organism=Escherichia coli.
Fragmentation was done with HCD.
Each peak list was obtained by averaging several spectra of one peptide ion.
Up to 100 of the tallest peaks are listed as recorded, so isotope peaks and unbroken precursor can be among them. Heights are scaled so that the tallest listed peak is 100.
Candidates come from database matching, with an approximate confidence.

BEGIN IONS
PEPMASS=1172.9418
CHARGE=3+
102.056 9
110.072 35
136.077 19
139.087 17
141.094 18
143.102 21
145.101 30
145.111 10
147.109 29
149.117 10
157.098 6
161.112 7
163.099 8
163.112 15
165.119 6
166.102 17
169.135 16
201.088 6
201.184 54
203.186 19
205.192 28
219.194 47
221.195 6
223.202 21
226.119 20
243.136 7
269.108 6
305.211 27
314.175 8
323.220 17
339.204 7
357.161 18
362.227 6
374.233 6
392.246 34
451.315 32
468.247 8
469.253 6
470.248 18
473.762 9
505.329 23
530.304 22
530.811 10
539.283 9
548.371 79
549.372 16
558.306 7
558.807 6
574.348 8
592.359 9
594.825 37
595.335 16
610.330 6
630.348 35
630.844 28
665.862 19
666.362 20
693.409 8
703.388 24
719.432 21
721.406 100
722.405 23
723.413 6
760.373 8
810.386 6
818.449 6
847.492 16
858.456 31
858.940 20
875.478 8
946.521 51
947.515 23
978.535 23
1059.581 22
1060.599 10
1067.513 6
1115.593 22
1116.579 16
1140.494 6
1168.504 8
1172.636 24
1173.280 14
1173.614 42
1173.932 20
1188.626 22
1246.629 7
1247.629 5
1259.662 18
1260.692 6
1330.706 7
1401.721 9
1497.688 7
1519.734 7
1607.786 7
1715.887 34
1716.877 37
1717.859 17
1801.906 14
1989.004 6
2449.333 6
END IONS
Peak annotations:
imm(E): 102.056
imm(H): 110.072
EA internal: 201.088
PGA internal: 226.119
LE internal: 243.136
MH internal: 269.108
tag ion: 305.211
ALE internal: 314.175
PGAL internal: 339.204
PVC[+57.0215] internal: 357.161
b1: 392.246
y1: 451.315
PGALE internal: 468.247
LPVC[+57.0215] internal: 470.248
b2: 505.329
PGALEA internal: 539.283
y2: 548.371
y2 isotope: 549.372
y7(2+): 558.306
y7(2+) isotope: 558.807
b3-H2O: 574.348
b3: 592.359
a4: 693.409
b4-H2O: 703.388
y4: 719.432
b4: 721.406
b4 isotope: 722.405
b4 2nd isotope: 723.413
y10(2+): 760.373
b5: 818.449
y5: 847.492
y12(2+): 858.456
b6: 875.478
b7: 946.521
b7 isotope: 947.515
y6: 978.535
b8: 1059.581
b8 isotope: 1060.599
y7: 1115.593
y7 isotope: 1116.579
b9: 1188.626
y8: 1246.629
y8 isotope: 1247.629
b10: 1259.662
b11: 1330.706
b12: 1401.721
y26-H2O(2+): 1497.688
y10: 1519.734
y12: 1715.887
y12 isotope: 1716.877
y12 2nd isotope: 1717.859
b16: 1801.906
Candidate sequences: {"[+304.2054]-SLSEPGALEAAAETGLPVC[+57.0215]LMHMQGNPK[+304.2054]": "99%"}
Formula: C137[13C]14H250N40[15N]2O47S3; Calculated monoisotopic mass: 3515.8036 Da; Share of listed intensity explained: 55%; Organism: Escherichia coli